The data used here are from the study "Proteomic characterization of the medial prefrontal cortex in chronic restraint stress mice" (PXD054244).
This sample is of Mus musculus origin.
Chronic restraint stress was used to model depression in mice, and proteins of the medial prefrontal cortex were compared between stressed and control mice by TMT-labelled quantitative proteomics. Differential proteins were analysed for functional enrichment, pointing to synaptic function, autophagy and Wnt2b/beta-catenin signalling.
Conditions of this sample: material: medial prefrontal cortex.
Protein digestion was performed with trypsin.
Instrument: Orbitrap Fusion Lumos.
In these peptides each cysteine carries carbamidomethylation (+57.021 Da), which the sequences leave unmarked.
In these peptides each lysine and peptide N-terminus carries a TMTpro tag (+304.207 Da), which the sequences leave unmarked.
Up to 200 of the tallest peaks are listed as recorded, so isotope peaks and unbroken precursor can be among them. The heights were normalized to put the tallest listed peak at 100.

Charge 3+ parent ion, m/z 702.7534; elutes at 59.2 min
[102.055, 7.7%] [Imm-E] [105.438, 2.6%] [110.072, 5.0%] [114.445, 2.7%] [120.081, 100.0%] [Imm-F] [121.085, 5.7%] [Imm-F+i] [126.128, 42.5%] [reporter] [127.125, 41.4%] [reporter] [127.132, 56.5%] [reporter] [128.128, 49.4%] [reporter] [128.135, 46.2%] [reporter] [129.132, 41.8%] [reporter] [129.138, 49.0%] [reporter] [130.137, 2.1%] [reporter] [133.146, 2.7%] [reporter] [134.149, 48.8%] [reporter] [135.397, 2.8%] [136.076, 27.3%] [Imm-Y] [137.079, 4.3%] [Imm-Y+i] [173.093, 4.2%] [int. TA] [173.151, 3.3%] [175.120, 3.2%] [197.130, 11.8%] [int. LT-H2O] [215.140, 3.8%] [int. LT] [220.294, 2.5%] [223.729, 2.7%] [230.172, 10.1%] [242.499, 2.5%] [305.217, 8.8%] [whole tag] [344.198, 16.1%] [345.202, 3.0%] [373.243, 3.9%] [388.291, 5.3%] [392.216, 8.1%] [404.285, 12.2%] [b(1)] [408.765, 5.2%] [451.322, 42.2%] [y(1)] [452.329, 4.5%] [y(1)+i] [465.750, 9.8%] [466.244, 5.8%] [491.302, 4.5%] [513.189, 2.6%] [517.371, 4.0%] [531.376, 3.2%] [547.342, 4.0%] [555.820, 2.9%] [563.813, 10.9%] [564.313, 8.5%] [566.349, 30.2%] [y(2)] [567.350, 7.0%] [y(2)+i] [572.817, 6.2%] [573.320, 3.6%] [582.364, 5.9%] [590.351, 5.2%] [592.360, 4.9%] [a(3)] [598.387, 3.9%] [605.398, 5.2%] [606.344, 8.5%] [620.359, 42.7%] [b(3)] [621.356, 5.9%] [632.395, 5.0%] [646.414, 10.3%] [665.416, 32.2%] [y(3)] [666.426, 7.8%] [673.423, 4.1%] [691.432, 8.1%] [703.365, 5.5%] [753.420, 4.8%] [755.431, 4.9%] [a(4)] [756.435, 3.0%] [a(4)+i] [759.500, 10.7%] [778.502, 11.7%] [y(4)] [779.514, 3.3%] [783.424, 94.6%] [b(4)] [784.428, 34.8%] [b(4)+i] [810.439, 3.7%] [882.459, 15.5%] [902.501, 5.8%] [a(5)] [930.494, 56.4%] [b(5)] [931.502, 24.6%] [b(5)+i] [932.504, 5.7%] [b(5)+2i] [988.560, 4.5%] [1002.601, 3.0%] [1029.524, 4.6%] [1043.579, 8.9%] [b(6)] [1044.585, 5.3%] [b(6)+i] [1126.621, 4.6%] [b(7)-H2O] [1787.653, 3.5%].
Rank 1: VSEYFLTALIVDK (99%)
PTMs: only the fixed ones; Formula: C87[13C]14H162N16[15N]4O27; Calculated mass: 2105.2269 Da; Precursor error: +5.4 ppm; Species: Mus musculus; Observed mass: 2105.238 Da